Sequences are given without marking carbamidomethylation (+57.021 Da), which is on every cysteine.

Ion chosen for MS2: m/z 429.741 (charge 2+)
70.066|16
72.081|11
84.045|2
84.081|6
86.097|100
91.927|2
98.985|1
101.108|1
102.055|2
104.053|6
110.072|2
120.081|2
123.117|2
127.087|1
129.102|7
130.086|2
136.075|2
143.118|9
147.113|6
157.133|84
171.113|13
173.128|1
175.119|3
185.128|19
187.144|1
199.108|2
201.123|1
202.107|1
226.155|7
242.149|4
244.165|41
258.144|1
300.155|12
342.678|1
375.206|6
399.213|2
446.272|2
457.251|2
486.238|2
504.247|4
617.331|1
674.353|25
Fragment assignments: 147.113 = y1 +K; 244.165 = y2 +P; 375.206 = y3 +M; 504.247 = y4 +E; 617.331 = y5 +I; 674.353 = y6 +G; 185.128 = b2 +AL; 242.149 = b3 +G; 129.102 = y1-H2O; 130.086 = y1-NH3; 226.155 = y2-H2O; 486.238 = y4-H2O; 157.133 = a2; 143.118 = internal LG-CO; 171.113 = internal LG; 300.155 = internal GIE; 70.066 = imm(P); 84.045 = imm(E-H2O); 84.081 = imm(K-NH3); 86.097 = imm(L/I); 101.108 = imm(K); 102.055 = imm(E); 104.053 = imm(M)
Top hit: ALGIEMPK (confidence 0.99)
PTMs: none
Molecular formula: C38H67N9O11S
Theoretical neutral mass: 857.4681 Da
Explained intensity: 90%
Backbone bonds with an ion: 6 of 7
Protein match: Phosphate butyryltransferase (ptb2, B5YA15)
Observed mass: 857.467 Da

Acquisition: Sample details: organism: SEM1b microbial consortium (Ruminiclostridium thermocellum, Coprothermobacter proteolyticus, Methanothermobacter thermautotrophicus and others); material: cells from culture; medium: spruce cellulose medium; time: 13 h. Proteins were digested with trypsin. Data were collected with HCD fragmentation on Q Exactive.